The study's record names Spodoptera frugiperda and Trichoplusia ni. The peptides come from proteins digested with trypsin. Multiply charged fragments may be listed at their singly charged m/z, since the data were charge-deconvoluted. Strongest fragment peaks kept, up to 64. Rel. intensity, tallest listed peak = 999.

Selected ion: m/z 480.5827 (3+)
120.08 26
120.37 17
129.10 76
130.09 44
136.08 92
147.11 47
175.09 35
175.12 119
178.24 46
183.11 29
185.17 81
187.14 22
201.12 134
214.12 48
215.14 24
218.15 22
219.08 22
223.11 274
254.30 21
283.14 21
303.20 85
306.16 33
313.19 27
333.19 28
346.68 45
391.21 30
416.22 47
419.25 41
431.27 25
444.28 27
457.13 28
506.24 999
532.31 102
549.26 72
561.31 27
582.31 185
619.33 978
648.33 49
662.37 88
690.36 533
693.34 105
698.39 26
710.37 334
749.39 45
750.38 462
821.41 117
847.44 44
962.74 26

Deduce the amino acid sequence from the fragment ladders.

Precursor: m/z 480.5827; charge: 3+; neutral mass: 1438.726 Da.

We read the y series from the C-terminus, starting from water plus a proton (19.018):
y1 147.11: +128.09 = K
y ion 303.20: +156.09 = a gap, perhaps R, or G + V
y ion 431.27: +128.07 = Q
y ion 532.31: +101.04 = T
y ion 750.38: +218.07 = a gap, perhaps A + M(+15.99), or M + S
From the last y ion to the whole peptide (MH+): 689.35 = a gap (residues unknown)

b series, N-terminal end first, starting from the mass of a proton (1.007):
b ion 391.21: +390.20 = a gap (residues unknown)
b ion 506.24: +115.03 = D
b ion 619.33: +113.09 = L/I
b ion 690.36: +71.03 = A
b ion 821.41: +131.05 = M

From b 821.41, y 532.31 and the neutral mass: 87.02 = S

The steps fix [390.20]DLAMSTQ[156.09]K, where a mass stands for residues that they leave open. Each L may be isoleucine.

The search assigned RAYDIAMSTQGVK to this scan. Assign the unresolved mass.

390.20 = RAY (calculated 390.202)
156.09 = GV (calculated 156.090)
Total: 1438.724 Da calculated, 1438.726 Da from the precursor.

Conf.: 0.99
Labelled peaks: y(1)-H2O = 129.10; y(1)-NH3 = 130.09; immonium Y = 136.08; y(1) = 147.11; int MS = 219.08; y(3) = 303.20; b(3) = 391.21; y(4) = 431.27; b(4) = 506.24; y(5) = 532.31; b(5) = 619.33; a(6) = 662.37; b(6) = 690.36; y(7) = 750.38; b(7) = 821.41